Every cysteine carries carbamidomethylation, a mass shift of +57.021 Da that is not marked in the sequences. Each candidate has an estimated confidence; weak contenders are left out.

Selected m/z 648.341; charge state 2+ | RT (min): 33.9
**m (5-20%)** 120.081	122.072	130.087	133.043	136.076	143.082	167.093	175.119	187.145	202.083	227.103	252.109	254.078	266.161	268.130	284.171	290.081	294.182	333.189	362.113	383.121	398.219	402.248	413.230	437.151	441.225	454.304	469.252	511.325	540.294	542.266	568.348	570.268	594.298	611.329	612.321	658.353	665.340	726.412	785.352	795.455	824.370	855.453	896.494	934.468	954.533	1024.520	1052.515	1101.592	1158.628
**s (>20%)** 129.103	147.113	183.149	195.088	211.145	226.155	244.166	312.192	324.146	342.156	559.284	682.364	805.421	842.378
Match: HGFVEGTGGPLPK, near certain, 99%
Modified residues: none; Elemental formula: C59H90N16O17; Backbone bonds with an ion: 10 of 12; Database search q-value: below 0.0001
Peak identities:
y1+ +K 147.113
y2+ +P 244.166
y4+ +PL 454.304
y5+ +G 511.325
y6+ +G 568.348
y8+ +GT 726.412
y9+ +E 855.453
y10+ +V 954.533
y11+ +F 1101.592
y12+ +G 1158.628
b2+ +HG 195.088
b3+ +F 342.156
b4+ +V 441.225
b5+ +E 570.268
b8+ +GTG 785.352
b9+ +G 842.378
b11+ +PL 1052.515
y1-H2O+ 129.103
y1-NH3+ 130.087
y2-H2O+ 226.155
y10-NH3++ 469.252
b3-H2O+ 324.146
b9-H2O+ 824.370
a2+ 167.093
a4+ 413.230
a11+ 1024.520
int. PL-CO 183.149
int. PL 211.145
F immonium 120.081
Likely co-fragmented peptide: SNCEFVPETGR (2+), giving y1+ 175.119, b2+ 202.083, y3+ 333.189, b3+ 362.113, y5+ 559.284, y6+ 658.353, y7+ 805.421, y8+ 934.468

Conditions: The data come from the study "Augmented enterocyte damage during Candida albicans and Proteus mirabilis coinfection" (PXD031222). The study's record names Candida albicans and Proteus mirabilis HI4320. Sample details: strain: HI4320; medium: KBM cell culture medium; treatment: none (unconditioned medium); time: 5 h. Digestion of the proteins employed trypsin. Mass spectrometer used: Q Exactive HF.